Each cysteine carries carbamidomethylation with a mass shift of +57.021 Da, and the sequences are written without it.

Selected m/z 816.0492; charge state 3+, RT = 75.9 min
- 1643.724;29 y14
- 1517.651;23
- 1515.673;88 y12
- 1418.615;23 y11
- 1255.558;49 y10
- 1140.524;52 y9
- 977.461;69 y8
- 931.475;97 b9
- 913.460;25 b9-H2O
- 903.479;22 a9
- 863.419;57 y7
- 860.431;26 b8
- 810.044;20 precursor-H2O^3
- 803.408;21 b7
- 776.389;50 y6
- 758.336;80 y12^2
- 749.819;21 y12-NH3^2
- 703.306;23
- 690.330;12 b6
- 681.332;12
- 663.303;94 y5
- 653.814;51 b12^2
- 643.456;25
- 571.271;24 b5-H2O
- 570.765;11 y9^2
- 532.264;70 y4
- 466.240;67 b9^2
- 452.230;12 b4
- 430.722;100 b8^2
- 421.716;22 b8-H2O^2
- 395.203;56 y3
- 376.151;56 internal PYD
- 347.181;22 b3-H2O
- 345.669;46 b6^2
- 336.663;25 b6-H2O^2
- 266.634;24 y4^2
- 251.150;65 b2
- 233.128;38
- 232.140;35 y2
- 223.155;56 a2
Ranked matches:
- HLNSHTLGAPYDYNSLMHYGR 99%
Mods: none; Molecular formula: C108H156N32O32S; Monoisotopic mass: 2445.1284 Da; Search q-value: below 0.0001; Source protein: Metalloendopeptidase (NEMVEDRAFT_v1g7293, A7T4M8); Residues: 67-87

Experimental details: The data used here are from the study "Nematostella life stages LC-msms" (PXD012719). This sample is of Nematostella vectensis origin. Protease for the digest: trypsin. MS2 spectra: HCD, acquired on Q Exactive.